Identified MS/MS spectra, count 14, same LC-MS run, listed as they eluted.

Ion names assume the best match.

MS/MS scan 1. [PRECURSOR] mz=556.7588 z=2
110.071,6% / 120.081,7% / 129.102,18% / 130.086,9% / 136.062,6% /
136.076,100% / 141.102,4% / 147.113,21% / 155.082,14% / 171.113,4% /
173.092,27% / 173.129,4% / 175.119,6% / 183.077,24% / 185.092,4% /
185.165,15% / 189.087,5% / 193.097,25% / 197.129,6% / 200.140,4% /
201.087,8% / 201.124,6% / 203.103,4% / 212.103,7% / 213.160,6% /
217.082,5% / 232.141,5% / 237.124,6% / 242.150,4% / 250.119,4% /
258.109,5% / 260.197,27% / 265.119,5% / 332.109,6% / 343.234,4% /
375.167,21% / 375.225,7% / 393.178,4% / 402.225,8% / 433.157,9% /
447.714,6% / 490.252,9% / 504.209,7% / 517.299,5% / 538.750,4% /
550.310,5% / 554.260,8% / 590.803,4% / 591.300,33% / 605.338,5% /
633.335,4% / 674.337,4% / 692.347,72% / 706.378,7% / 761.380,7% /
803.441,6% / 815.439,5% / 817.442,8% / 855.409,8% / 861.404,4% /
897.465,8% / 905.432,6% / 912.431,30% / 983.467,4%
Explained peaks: Imm-Y 136.076, y6 692.347, y5 591.300, y8 912.431, y2 260.197, a2 173.092, b2-18 183.077, y1 147.113, y1-18 129.102, TTDD internal 433.157, y4 490.252, y1-17 130.086, b2 201.087, y7 855.409, b5-18 504.209, y3 375.225, YT-28 internal 237.124, TDD internal 332.109, y8-18(2+) 447.714, TD internal 217.082, YT internal 265.119, TD-28 internal 189.087, b3 258.109, AGYT internal 393.178, y9 983.467, TT internal 203.103, y6-18 674.337, TT-18 internal 185.092
Sequence: EAGYTTDDIK
Match confidence: very strong
Could also be: n/a

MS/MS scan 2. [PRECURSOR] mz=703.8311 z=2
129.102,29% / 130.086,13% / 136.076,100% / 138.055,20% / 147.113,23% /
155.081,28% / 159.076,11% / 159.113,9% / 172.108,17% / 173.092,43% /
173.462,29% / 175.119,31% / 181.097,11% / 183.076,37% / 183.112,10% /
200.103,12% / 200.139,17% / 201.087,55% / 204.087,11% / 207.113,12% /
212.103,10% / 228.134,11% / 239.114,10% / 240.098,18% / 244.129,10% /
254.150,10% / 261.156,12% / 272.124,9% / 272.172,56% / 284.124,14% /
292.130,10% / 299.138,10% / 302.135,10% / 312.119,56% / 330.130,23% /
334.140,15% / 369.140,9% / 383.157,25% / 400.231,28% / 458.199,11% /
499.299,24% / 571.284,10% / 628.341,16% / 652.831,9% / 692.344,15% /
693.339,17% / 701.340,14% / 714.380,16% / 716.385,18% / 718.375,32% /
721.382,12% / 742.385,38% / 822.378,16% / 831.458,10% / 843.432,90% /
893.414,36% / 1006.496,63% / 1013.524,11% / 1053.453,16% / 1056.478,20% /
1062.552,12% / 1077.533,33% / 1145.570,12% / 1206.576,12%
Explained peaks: Imm-Y 136.076, y7 843.432, y8 1006.496, y2 272.172, b3-18 312.119, b2 201.087, a2 173.092, y6 742.385, b2-18 183.076, y9 1077.533, y1 175.119, y3 400.231, b4-18 383.157, y4 499.299, b3 330.130, VQ-28 internal 200.139, y5 628.341, y10 1206.576, VQ internal 228.134, a3 302.135, AEA internal 272.124
Sequence: EAEAYTNEVQPR
Match confidence: very strong
Could also be: n/a

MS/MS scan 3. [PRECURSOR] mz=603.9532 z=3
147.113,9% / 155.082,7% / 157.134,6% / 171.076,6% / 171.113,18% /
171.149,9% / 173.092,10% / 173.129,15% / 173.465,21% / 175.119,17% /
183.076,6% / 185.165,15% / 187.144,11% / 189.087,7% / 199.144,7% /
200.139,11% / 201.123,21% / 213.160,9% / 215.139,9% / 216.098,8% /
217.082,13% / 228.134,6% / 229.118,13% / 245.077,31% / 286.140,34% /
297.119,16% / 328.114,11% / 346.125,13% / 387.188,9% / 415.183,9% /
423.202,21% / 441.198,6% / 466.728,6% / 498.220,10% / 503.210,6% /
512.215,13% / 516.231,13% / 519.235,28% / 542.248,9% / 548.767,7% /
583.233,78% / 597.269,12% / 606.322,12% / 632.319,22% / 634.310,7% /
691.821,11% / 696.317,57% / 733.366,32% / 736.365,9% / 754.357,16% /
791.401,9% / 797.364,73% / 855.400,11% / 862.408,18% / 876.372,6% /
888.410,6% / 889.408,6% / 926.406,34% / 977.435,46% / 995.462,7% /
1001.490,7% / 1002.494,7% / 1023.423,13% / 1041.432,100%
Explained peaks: y2-17 201.123, b3-18 297.119, y12(2+) 691.821, y2-18 200.139, a2 173.092, y1 147.113, y9(2+) 542.248, y11(2+) 634.310, b2-18 183.076
Sequence: EANLDAIHDTVHEM[+15.9949]AK
Match confidence: strong
Could also be: n/a

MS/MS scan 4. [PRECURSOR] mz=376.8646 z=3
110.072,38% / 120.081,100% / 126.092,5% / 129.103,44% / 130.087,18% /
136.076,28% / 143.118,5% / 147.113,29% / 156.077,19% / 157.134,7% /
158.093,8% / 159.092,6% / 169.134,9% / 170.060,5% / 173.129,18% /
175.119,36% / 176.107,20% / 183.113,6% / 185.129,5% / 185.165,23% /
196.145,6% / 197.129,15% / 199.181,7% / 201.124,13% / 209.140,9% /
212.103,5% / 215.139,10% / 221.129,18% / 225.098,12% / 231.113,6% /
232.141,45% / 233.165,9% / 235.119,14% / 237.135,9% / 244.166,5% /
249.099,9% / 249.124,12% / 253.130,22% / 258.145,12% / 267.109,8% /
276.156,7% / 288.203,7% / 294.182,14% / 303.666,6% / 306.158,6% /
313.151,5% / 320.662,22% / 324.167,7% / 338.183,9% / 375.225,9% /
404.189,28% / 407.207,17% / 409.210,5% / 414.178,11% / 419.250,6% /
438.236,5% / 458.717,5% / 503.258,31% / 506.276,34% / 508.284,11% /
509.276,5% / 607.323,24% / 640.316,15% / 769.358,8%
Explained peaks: Imm-F 120.081, y2 232.141, Imm-H 110.072, y1 175.119, y5 503.258, y4 404.189, a2 185.165, y6(2+) 320.662, y6 640.316, FEH internal 414.178, y1-17 158.093, y7 769.358, y8(2+) 458.717
Sequence: VLFEHVGDGR
Match confidence: very strong
Could also be: n/a

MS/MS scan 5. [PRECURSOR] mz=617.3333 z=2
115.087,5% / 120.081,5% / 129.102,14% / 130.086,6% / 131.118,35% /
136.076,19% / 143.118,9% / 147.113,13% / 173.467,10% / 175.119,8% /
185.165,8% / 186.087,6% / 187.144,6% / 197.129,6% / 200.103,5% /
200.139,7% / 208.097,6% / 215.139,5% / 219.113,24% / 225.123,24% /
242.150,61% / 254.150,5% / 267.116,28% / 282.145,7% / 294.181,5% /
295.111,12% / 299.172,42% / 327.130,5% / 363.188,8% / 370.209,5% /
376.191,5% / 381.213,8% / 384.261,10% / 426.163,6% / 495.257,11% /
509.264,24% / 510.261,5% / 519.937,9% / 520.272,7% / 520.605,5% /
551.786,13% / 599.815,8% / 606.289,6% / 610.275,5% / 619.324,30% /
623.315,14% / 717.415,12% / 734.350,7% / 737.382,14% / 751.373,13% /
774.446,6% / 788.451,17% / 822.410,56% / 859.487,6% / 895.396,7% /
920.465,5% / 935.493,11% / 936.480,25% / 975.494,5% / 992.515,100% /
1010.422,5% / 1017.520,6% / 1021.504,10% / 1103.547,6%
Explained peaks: y9 992.515, b2 242.150, y7 822.410, b3 299.172, b2-17 225.123, y5 623.315, y1-18 129.102, y1 147.113, y6 751.373, y10-18(2+) 551.786, y4 495.257, y8 935.493, y3 381.213, b3-17 282.145, y6-17 734.350, y1-17 130.086, y10-17 1103.547, y5-17 606.289, QG internal 186.087, AQ internal 200.103, y2 294.181, Imm-F 120.081, y9-17 975.494, y6(2+) 376.191, QGIA internal 370.209
Sequence: LQGIAQQNSFK
Match confidence: very strong
Could also be: n/a

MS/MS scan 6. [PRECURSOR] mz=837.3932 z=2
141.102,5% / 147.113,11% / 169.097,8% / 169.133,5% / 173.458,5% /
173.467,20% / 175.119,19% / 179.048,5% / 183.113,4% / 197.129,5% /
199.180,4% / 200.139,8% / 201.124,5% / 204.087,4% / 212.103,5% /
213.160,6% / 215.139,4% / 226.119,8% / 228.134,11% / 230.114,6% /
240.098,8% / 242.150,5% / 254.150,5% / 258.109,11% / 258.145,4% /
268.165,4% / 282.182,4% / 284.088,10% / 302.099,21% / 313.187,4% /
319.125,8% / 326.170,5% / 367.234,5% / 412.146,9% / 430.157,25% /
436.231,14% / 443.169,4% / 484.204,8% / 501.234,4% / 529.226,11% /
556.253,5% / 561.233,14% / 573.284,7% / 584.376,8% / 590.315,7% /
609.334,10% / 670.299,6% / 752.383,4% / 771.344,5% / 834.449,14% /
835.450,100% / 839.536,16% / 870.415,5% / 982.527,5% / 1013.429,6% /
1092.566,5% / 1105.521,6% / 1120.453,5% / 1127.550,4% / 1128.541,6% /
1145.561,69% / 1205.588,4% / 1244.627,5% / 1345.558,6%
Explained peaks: y10 1145.561, b4 430.157, b3 302.099, y1 147.113, b5 529.226, b3-18 284.088, b4-18 412.146, y10(2+) 573.284, y5 590.315, y10-17 1128.541, PGC[+57.0215]QLN internal 670.299, VPG internal 254.150, y11 1244.627, PGC[+57.0215]QL internal 556.253, y10-18 1127.550, a5 501.234, y2-18 258.145, PGC[+57.0215]Q internal 443.169
Sequence: DGEQVPGC[+57.0215]QLNTVEK
Match confidence: strong
Could also be: n/a

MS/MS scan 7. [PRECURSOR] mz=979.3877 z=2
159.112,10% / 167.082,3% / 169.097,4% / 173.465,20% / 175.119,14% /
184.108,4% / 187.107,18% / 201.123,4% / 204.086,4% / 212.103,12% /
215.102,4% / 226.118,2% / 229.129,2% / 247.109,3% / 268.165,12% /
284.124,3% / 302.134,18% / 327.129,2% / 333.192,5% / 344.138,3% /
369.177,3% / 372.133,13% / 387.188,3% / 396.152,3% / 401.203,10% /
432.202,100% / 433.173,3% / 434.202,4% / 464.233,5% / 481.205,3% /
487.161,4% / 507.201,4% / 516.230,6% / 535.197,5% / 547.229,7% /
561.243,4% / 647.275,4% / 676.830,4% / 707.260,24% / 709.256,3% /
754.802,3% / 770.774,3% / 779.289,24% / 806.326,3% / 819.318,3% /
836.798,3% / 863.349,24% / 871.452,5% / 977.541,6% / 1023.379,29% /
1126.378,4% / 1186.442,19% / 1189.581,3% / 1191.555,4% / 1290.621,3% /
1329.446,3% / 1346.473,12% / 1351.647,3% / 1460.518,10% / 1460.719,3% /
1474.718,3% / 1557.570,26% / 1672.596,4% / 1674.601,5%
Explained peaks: y3 432.202, y8 1023.379, y12 1557.570, y5 707.260, y12(2+) 779.289, y7 863.349, y9 1186.442, b2 187.107, SVD internal 302.134, y1 175.119, PNC[+57.0215] internal 372.133, y10 1346.473, PN internal 212.103, b3-18 268.165, b4 401.203, y11 1460.518, a2 159.112, y4 547.229, PNC[+57.0215]Y internal 535.197, DPNC[+57.0215] internal 487.161, y13 1672.596, b2-18 169.097, VD internal 215.102, PN-28 internal 184.108, y6 806.326, y12-17(2+) 770.774, y10-17 1329.446, SVD-18 internal 284.124, y13(2+) 836.798, DPN internal 327.129
Sequence: VSVDPNC[+57.0215]YC[+57.0215]GVC[+57.0215]DPC[+57.0215]R
Match confidence: very strong
Could also be: n/a

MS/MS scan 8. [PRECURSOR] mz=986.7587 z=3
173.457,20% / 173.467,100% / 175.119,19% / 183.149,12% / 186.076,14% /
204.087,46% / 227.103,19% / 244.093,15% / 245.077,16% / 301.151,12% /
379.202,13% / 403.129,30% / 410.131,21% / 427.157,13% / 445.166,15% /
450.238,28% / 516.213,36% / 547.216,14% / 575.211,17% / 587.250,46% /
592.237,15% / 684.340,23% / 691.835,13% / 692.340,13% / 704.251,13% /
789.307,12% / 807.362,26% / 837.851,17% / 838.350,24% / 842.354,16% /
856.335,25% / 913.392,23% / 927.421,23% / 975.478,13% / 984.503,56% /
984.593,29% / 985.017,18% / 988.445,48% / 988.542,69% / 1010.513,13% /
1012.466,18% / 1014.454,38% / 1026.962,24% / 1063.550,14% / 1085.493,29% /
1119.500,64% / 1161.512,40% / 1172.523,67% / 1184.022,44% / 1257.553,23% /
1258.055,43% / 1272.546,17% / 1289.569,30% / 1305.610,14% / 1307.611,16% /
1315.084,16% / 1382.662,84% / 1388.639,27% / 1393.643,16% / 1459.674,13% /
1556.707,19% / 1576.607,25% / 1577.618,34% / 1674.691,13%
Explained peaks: y14 1382.662, y12 1172.523, y22(2+) 1119.500, y23(2+) 1184.022, y24(2+) isotope 1258.055, y10 1014.454, b15 isotope 1577.618, y11 1085.493, y4 450.238, b15 1576.607, y20(2+) 1026.962, y24(2+) 1257.553, y6 684.340, y9 927.421, b6-17 575.211, b5 445.166, b6 592.237, b3 244.093, y3 379.202, b7-17 704.251, b5-18 427.157, y14(2+) isotope 692.340, y14(2+) 691.835
Sequence: ADGSNFEGQC[+57.0215]STHGQPLSASGADYAATMK
Match confidence: strong
Could also be: n/a

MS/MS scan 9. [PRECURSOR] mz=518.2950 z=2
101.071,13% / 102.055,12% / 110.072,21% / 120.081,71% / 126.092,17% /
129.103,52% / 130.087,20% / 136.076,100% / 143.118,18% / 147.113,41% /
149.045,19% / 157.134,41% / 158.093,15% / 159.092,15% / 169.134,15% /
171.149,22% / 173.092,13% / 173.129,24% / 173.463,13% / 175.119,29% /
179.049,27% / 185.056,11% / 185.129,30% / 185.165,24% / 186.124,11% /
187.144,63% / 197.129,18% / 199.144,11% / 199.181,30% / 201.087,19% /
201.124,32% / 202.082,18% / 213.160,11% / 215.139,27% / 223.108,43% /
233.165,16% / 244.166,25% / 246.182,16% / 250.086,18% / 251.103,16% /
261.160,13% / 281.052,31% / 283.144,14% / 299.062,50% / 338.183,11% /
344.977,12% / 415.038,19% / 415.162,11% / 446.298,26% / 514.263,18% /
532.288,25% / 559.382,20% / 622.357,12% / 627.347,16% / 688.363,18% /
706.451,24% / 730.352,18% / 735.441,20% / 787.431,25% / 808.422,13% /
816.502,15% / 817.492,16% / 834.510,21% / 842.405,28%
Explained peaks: Imm-F 120.081, y1-18 129.103, y1 147.113, y4-17(2+) 215.139, y4 446.298, y6 706.451, y7 834.510, y5 559.382, y1-17 130.087, b2 202.082, y2 246.182, y7-18 816.502, Imm-Q 101.071, b2-17 185.056
Sequence: SNQFISLVK
Match confidence: very strong
Could also be: n/a

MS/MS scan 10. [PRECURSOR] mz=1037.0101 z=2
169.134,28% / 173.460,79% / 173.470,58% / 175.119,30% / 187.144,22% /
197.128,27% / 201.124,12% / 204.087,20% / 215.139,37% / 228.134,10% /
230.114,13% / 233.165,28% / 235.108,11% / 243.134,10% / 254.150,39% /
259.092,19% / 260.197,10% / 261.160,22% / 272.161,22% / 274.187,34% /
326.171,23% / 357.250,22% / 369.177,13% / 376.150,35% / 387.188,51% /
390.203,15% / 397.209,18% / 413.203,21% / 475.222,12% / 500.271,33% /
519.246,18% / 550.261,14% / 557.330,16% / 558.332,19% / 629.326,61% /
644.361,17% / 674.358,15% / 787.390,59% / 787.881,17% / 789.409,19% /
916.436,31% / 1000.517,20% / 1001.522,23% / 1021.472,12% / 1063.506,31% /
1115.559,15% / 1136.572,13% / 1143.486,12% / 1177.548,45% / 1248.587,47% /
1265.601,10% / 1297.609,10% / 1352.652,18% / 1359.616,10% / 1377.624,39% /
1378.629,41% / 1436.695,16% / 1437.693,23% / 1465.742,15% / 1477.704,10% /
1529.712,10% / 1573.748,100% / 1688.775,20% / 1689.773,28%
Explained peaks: y14 1573.748, y5 629.326, y7 787.390, TGLD internal 387.188, y11 1248.587, y10 1177.548, y12 isotope 1378.629, b3-18 254.150, y12 1377.624, b2 215.139, y2 274.187, b5 500.271, y8 916.436, y9 1063.506, y1 175.119, y15 isotope 1689.773, b2-18 197.128, LDP internal 326.171, a2 187.144, b3 272.161, y15 1688.775, EE internal 259.092, PVEA internal 397.209, y12-18 1359.616
Sequence: ITGLDPVEANFEGTPEEVR
Match confidence: very strong
Could also be: n/a

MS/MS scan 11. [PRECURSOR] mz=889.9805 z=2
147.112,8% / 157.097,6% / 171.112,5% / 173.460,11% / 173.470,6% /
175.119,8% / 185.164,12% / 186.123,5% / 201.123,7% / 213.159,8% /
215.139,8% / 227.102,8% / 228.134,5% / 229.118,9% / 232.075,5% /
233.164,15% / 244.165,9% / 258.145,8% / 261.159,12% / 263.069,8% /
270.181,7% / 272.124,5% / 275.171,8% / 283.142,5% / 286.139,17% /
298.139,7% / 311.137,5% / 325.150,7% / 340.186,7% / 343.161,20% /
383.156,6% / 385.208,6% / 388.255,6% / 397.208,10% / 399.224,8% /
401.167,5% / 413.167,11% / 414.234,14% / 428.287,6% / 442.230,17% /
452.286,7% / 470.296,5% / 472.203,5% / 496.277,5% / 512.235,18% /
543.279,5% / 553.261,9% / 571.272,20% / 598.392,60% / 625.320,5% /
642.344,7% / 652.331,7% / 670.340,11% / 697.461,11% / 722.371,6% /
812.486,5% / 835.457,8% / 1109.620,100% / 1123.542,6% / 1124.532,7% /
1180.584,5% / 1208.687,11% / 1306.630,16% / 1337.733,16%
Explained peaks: y10 1109.620, y5 598.392, b4 343.161, b6 571.272, PAEDV internal 512.235, b3 286.139, b5 442.230, y12 1337.733, a5 414.234, y6 697.461, PAED internal 413.167, b7 670.340, y11 1208.687, EVPA internal 397.208, b6-18 553.261, DL internal 229.118, LGVE internal 399.224, y1 147.112, a3 258.145, y2 275.171, PLIQ internal 452.286, PAE internal 298.139, a7 642.344, b4-18 325.150, LGV internal 270.181, b7-18 652.331, DL-28 internal 201.123, GV internal 157.097, DLGV internal 385.208, y3 388.255, a6 543.279, LG internal 171.112, y7 812.486
Sequence: GDLGVEVPAEDVPLIQK
Match confidence: very strong
Could also be: n/a

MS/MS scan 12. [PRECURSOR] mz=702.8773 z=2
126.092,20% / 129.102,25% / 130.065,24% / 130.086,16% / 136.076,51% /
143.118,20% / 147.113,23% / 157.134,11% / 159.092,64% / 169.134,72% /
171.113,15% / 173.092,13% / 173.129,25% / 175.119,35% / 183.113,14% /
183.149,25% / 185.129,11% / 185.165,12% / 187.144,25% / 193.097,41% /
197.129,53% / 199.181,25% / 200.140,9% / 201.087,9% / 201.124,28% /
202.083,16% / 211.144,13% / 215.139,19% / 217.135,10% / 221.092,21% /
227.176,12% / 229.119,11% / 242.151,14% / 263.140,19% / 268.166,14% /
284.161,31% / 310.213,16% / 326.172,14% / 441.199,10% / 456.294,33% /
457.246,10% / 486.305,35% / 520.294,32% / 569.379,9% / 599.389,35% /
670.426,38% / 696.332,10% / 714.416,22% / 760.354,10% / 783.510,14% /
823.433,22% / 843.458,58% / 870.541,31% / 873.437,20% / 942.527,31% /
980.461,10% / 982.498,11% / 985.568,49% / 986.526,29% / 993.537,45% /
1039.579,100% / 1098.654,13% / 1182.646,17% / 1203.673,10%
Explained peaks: y9 993.537, y1 175.119, y7 823.433, b2 202.083, y11 1203.673
Sequence: SNPLGLAEFTLSR
Match confidence: strong
Could also be: n/a

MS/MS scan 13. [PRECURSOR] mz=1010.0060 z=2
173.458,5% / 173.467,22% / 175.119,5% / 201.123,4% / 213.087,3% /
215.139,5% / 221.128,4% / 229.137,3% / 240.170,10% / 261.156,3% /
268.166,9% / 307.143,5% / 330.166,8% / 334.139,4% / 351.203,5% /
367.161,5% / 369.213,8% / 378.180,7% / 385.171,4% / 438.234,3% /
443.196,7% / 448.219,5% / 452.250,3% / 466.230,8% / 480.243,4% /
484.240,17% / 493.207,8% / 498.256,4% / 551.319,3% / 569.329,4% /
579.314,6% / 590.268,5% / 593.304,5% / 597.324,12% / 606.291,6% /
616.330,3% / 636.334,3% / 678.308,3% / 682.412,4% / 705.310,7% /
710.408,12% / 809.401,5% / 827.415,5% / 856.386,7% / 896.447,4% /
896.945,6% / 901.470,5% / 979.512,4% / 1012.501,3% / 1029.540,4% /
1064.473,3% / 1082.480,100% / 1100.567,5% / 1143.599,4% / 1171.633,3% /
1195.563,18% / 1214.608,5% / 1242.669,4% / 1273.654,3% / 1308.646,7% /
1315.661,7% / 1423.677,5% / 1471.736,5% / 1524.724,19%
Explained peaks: b3 330.166, b2 215.139, y13 1471.736, y10 1143.599, y2 261.156
Sequence: ITDAFAQEDANIENLINK
Match confidence: strong
Could also be: n/a

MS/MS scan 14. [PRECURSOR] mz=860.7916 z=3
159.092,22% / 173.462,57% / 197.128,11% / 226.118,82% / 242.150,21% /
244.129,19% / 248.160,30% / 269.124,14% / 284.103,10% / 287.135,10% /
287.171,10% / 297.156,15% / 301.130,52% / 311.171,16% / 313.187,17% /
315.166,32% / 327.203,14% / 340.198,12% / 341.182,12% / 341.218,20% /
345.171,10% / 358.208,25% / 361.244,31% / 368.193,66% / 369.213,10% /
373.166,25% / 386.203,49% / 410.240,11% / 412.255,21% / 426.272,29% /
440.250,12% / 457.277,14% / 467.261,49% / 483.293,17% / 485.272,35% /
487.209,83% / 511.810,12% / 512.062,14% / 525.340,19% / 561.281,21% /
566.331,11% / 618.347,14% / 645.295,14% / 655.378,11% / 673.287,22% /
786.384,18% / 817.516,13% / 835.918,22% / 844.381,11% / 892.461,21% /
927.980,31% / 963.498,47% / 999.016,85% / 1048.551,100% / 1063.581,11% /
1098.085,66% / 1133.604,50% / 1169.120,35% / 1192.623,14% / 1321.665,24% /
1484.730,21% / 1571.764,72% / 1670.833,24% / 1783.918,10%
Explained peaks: y19(2+) 1048.551, y18(2+) 999.016, b3-18 226.118, y13 1571.764, b5-18 368.193, y20(2+) 1098.085, y21(2+) 1133.604, b6-18 467.261, b5 386.203, y17(2+) 963.498, b6 485.272, y22(2+) 1169.120, b4 315.166, y16(2+) 927.980, y3 361.244, y2 248.160, a5 358.208, y11 1321.665, y14 1670.833, y14(2+) 835.918, y15(2+) 892.461, y12 1484.730, VAA internal 242.150, VAAV internal 341.218, b3 244.129, y13(2+) 786.384, VAAA internal 313.187, b4-18 297.156, a6 457.277, y10 1192.623, AAAL internal 327.203, y7 817.516, b7-18 566.331, y9 1063.581, b8 655.378, y15 1783.918, a4 287.171
Sequence: GSVAAVVAAALVSYEEMDKNTILTK
Match confidence: very strong
Could also be: n/a

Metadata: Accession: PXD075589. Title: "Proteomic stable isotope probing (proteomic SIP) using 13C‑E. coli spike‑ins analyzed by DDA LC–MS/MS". Fecal and culture pellets lysed in SDS/DTT with sonication, TCA/acetone precipitation, urea resolubilisation, iodoacetamide alkylation, FASP trypsin digestion, desalting; spike-in mixes analysed by nanoLC-MS/MS (XSelect CSH C18) on Orbitrap Fusion in DDA mode. The sample: organism: mouse gut microbiome with Escherichia coli spike-in; material: feces peptides spiked with E. coli peptides; treatment: 13C-labeled E. coli peptide spike-in; dose: 2 atom% 13C. Digested with trypsin. Precursors were fragmented using HCD; instrument: Orbitrap Fusion.